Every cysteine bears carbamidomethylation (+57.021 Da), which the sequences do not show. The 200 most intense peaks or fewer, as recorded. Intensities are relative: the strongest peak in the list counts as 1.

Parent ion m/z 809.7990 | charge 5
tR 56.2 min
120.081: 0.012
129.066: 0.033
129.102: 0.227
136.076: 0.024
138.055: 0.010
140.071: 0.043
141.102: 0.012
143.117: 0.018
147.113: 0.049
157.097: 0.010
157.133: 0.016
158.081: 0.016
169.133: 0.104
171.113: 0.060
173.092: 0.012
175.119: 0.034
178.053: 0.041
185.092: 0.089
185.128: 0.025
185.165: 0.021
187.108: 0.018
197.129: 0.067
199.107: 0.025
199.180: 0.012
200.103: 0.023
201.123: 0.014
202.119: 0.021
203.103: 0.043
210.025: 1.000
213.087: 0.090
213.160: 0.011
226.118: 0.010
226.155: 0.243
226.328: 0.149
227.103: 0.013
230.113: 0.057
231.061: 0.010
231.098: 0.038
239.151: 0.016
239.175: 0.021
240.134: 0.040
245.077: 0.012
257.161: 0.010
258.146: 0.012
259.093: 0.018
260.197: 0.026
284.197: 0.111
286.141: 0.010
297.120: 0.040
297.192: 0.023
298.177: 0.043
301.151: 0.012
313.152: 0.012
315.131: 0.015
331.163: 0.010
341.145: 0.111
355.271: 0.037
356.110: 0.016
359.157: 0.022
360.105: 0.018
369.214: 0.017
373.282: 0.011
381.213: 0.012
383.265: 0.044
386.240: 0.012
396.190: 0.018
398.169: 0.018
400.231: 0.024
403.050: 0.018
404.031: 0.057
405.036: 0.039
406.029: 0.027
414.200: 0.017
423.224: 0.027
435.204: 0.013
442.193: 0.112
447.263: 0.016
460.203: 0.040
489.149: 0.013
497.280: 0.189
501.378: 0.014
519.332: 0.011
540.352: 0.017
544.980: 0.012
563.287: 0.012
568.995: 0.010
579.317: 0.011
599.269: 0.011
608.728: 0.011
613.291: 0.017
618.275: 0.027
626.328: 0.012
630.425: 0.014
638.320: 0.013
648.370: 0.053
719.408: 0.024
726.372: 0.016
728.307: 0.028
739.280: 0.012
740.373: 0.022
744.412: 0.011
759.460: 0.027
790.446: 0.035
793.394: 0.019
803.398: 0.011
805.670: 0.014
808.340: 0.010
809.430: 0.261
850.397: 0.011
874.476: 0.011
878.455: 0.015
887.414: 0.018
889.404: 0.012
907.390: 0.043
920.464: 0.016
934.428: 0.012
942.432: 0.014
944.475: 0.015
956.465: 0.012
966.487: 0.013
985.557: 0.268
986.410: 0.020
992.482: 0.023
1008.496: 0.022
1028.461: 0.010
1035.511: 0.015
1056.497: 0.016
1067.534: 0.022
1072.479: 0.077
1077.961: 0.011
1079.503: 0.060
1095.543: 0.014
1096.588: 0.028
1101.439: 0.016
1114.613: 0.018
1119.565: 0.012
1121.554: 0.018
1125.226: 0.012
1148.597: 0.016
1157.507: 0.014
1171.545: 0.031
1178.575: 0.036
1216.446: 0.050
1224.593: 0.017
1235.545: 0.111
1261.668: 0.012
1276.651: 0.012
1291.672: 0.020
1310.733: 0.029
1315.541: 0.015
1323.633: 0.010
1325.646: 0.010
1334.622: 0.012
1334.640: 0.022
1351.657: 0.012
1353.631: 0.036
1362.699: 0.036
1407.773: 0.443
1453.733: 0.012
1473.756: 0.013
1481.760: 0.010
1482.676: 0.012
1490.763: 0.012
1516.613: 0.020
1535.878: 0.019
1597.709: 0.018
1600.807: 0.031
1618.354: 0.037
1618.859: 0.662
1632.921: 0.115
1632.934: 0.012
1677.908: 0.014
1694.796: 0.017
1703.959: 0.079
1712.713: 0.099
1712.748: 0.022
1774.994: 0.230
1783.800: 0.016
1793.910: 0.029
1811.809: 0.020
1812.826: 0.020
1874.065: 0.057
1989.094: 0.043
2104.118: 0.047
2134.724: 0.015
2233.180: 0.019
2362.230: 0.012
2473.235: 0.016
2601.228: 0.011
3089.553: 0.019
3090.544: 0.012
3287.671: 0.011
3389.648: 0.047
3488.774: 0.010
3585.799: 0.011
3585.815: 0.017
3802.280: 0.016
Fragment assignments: 147.113 (y1); 260.197 (y2); 373.282 (y3); 501.378 (y4); 630.425 (y5); 759.460 (y6); 985.557 (y8); 1407.773 (y12); 1535.878 (y13); 1632.921 (y14); 544.980 (y14^3+); 1703.959 (y15); 1774.994 (y16); 1874.065 (y17); 1989.094 (y18); 2104.118 (y19); 3389.648 (y30); 3585.799 (y32); 231.098 (b2); 359.157 (b3); 460.203 (b4); 956.465 (b9); 129.102 (y1-H2O); 355.271 (y3-H2O); 1096.588 (y9-H2O); 2473.235 (y22-H2O); 213.087 (b2-H2O); 341.145 (b3-H2O); 442.193 (b4-H2O); 638.320 (b6-H2O); 1035.511 (b10-H2O); 203.103 (a2); 331.163 (a3); 240.134 (int(AAP)); 286.141 (int(DVA)); 297.192 (int(APK)); 298.177 (int(TPV)); 301.151 (int(TAQ)); 360.105 (int(EDD)); 369.214 (int(PVTA)); 423.224 (int(PPVE)); 489.149 (int(EEDD)); 519.332 (int(PKPPV)); 599.269 (int(PKEDE)); 648.370 (int(PKPPVE)); 726.372 (int(PEEEKI)); 728.307 (int(PKEDEE))
Candidates:
- ETQTPVTAQPKEDEEEEDDVAAPKPPVEPEEEKILK 0.99
Theoretical neutral mass: 4043.9587 Da
Precursor mass error: -0.0 ppm
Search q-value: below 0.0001
Species: Rattus norvegicus
Precursor neutral mass: 4043.959 Da

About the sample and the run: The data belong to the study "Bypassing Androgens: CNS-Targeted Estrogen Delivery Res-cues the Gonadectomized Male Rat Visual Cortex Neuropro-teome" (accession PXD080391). Sample origin: Rattus norvegicus. The sample: strain: Brown Norway; material: visual cortex; treatment: orchiectomy. Cleaved with trypsin. Instrument used: Orbitrap Exploris 480.